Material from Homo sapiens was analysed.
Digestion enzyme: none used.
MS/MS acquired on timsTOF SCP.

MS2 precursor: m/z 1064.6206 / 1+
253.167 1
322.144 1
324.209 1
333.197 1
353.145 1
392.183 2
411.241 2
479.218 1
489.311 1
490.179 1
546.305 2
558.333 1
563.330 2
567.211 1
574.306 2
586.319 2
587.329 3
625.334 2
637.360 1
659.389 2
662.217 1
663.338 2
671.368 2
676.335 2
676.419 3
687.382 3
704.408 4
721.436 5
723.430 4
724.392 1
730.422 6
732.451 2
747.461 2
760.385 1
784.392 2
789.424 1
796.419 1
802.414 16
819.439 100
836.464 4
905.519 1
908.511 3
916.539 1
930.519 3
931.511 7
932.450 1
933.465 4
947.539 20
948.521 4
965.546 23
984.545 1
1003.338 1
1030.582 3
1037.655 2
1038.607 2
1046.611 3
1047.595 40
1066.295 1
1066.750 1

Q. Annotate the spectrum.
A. y5 (637.360); y6 +S (724.392); y8 +LA (908.511); b6 (704.408); b7 +D (819.439); b8 +K (947.539); b4-NH3 (411.241); b5-NH3 (574.306); b6-NH3 (687.382); b7-NH3 (802.414); b8-NH3 (930.519); a6 (676.419); p-H2O (1046.611); p-NH3 (1047.595); ASY internal (322.144); YLD internal (392.183); SYLD internal (479.218)

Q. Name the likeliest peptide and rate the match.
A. RLASYLDKV (99%)

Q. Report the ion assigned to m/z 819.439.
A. What appears at m/z 819.439 is b7, namely the first 7 residues (RLASYLD), charge 1+.

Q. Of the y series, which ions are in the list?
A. y5, y6 and y8.

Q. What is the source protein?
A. Keratin, type I cytoskeletal 9 (KRT9, P35527), residues 163 to 171 (other genes whose proteins hold it: 7).